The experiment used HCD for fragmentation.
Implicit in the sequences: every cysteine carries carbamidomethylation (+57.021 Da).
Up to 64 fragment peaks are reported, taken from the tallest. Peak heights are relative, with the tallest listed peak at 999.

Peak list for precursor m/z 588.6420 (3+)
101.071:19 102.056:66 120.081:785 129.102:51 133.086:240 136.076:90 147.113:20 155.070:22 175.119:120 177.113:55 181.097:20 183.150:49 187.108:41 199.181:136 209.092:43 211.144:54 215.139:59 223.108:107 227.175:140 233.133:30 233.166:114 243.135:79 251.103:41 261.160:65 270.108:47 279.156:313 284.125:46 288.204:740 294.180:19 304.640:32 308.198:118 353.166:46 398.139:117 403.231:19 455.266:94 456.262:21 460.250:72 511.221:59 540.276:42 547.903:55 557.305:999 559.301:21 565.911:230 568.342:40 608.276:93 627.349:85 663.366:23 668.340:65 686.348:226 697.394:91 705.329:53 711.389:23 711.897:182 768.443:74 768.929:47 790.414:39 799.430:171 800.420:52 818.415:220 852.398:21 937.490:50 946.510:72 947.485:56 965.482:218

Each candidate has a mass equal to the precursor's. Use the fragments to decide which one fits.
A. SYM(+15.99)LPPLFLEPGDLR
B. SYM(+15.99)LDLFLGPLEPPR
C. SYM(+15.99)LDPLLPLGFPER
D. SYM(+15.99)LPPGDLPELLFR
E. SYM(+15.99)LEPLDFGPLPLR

A
Counting the matched b and y ions gives 17 for A, 5 for B, 5 for C, 7 for D and 6 for E.

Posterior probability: 99%
Peak identities: immonium E = 102.056, immonium F = 120.081, immonium Y = 136.076, y1 = 175.119, int(LP-CO) = 183.150, int(LP) = 211.144, int(LE-CO) = 215.139, a2 = 223.108, int(LF-CO) = 233.166, int(LE) = 243.135, b2 = 251.103, int(LF) = 261.160, int(PGD) = 270.108, y5++ = 279.156, int(EPG) = 284.125, y2 = 288.204, int(LPP) = 308.198, b3 = 398.139, y3 = 403.231, int(PPLF) = 455.266, y12+++ = 456.262, y4 = 460.250, b4 = 511.221, y5-NH3 = 540.276, y5 = 557.305, b5 = 608.276, y11++ = 627.349, y6-H2O = 668.340, y6 = 686.348, int(PPLFLE) = 697.394, b6 = 705.329, a7 = 790.414, y7 = 799.430, b7 = 818.415, a8 = 937.490, y8 = 946.510, b8 = 965.482